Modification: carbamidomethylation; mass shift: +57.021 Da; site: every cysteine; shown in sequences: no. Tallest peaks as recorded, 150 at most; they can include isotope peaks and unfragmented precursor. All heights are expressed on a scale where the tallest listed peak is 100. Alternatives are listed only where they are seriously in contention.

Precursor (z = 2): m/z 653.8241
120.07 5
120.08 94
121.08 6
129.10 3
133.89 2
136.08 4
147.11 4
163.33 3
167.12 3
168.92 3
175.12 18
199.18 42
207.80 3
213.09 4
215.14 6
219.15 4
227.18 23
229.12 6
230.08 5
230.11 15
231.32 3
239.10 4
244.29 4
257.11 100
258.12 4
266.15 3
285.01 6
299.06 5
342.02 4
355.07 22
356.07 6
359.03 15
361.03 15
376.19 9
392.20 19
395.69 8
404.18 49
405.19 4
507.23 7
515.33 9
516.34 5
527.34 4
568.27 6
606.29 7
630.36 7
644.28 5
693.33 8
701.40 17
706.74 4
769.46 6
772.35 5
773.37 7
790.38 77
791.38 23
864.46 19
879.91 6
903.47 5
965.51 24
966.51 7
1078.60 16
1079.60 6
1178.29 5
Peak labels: y1 = 147.11 | y3 = 392.20 | y4 = 507.23 | y5 = 606.29 | y6 = 693.33 | y7 = 790.38 | y7++ = 395.69 | y8 = 903.47 | b2 = 257.11 | b3 = 404.18 | y1-H2O = 129.10 | a2 = 229.12 | a3 = 376.19 | int(DN) = 230.08 | int(PSVDNM) = 644.28 | imm(F) = 120.08 | imm(F) iso1 = 121.08 | b2 iso1 = 258.12 | b3 iso1 = 405.19 | y7 iso1 = 791.38
Peptide candidates:
  [+42.0106]-DVFLPSVDNMK (99%)
Modified residues: acetylation on the N-terminus | Precursor error: +4.7 ppm | Matched intensity: 54% | Protein match: VIP36-like protein (LMAN2L, Q9H0V9) | Position in protein: 288-298 | Species: Homo sapiens | Precursor neutral mass: 1305.634 Da | Stretches of unproven order: D1-V2, N9-M10

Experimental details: This one is from Homo sapiens. For digestion, trypsin was used. Precursors were fragmented using HCD.